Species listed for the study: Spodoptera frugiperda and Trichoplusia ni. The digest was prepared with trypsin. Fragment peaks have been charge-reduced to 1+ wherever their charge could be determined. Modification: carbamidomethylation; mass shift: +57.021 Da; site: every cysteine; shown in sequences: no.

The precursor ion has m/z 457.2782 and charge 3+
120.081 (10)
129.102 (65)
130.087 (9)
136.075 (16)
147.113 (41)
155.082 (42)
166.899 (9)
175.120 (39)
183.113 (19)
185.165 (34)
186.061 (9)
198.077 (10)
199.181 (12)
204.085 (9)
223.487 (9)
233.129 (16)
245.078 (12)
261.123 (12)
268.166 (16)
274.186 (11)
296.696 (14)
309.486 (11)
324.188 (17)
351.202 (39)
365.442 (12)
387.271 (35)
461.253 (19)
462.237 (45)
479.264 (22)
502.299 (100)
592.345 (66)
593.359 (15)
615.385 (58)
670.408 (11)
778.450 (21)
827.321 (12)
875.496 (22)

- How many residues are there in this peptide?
  Number of residues: 12.

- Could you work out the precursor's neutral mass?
  Neutral mass: 1368.813 Da; formula: (m/z − 1.00728) × 3.

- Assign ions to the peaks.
  imm Y 136.08, y1 175.12, b4-NH3++ 183.11, internal PGL 268.17, y2 274.19, b6++ 296.70, y3 387.27, y4 502.30, y5 615.39, y6 778.45, y7 875.50

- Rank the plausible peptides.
  VKPGLPYLDIVR
Estimated confidence: 0.99
Competing matches: none close

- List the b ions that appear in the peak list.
  b6.

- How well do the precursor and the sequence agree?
  The deviation from the calculated m/z of 457.2783 is -0.1 ppm.